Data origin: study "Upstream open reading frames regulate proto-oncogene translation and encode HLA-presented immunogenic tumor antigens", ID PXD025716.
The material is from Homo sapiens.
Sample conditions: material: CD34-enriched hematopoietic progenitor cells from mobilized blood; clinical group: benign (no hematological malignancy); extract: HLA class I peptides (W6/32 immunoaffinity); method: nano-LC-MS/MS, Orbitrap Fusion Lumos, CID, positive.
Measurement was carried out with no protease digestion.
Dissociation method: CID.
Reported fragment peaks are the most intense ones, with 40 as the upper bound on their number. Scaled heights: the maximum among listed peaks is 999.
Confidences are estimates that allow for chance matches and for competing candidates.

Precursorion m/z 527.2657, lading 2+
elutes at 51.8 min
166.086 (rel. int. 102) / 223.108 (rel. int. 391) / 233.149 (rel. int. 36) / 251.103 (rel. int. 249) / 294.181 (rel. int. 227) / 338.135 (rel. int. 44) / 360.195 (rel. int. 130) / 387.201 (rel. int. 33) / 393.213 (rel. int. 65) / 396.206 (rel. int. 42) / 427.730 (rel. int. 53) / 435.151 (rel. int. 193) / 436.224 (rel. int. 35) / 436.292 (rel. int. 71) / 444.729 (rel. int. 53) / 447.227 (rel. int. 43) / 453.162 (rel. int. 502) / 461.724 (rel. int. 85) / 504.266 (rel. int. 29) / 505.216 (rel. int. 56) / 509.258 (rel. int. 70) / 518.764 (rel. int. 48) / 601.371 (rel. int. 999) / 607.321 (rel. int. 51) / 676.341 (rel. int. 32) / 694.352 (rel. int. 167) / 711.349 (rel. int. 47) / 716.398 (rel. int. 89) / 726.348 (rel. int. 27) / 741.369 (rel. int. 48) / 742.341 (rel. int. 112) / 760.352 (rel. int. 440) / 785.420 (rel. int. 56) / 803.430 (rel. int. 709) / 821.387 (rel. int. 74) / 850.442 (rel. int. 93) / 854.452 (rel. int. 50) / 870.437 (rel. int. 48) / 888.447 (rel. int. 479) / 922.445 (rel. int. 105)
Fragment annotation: 166.09 = y1 | 294.18 = y2 | 601.37 = y5 | 716.40 = y6 | 803.43 = y7 | 251.10 = b2 | 338.14 = b3 | 453.16 = b4 | 760.35 = b7 | 888.45 = b8 | 444.73 = b8^2+ | 785.42 = y7-H2O | 393.21 = y7-H2O^2+ | 435.15 = b4-H2O | 742.34 = b7-H2O | 870.44 = b8-H2O | 223.11 = a2 | 436.29 = int(PPLK)
Likeliest peptide: SYSDPPLKF 0.99
Mods: none
Precursor mass error: -1.0 ppm
Explained intensity: 78%
Bonds covered: 5 of 8
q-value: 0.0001
Source protein: Heterogeneous nuclear ribonucleoprotein F (HNRNPF, P52597)
Protein's organism: Homo sapiens
Observed mass: 1052.517 Da
Order not fixed by the main ion series: S1-Y2, P5-L7